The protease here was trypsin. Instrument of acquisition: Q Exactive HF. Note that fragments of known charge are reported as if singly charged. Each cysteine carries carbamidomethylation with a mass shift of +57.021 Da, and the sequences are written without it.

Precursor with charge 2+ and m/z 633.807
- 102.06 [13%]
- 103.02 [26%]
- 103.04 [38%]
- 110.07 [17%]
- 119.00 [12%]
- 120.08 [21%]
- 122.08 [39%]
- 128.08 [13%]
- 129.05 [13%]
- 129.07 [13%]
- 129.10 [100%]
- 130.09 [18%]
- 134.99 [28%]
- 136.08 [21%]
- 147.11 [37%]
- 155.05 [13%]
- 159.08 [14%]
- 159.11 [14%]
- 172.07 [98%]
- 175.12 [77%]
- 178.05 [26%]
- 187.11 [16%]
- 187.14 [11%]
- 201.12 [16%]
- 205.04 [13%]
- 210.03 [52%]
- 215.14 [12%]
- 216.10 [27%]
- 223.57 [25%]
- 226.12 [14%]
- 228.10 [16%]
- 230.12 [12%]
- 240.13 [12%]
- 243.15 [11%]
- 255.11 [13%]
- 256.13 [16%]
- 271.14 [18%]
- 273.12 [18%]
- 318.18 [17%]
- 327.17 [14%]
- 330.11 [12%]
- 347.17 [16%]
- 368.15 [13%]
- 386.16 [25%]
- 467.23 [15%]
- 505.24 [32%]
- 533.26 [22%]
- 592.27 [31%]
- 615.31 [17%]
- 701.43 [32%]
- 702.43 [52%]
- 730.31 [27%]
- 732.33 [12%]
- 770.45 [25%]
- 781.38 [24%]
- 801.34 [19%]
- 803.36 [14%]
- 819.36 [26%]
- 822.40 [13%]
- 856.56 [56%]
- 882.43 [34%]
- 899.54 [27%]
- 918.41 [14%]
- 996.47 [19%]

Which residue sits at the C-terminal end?
Lysine, K.

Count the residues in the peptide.
Residues: 12.

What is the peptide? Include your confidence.
GNVNTFTSQNGK 99%

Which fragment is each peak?
F immonium = 120.08, y1-18 = 129.10, y1-17 = 130.09, y1 = 147.11, b2-17 = 155.05, b2 = 172.07, y2-17 = 187.11, a3 = 243.15, b3 = 271.14, y3 = 318.18, b4-17 = 368.15, y5 = 533.26, y7 = 781.38, b8-18 = 803.36, y8 = 882.43, y9 = 996.47

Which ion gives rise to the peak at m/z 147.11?
m/z 147.11 is identified as y1, representing the last residue (K), charge 1+.

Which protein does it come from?
AP-3 complex subunit beta (APL6, P46682, Saccharomyces cerevisiae), residues 731 to 742.

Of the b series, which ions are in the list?
b2 and b3.

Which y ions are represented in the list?
y1, y3, y5, y7, y8 and y9.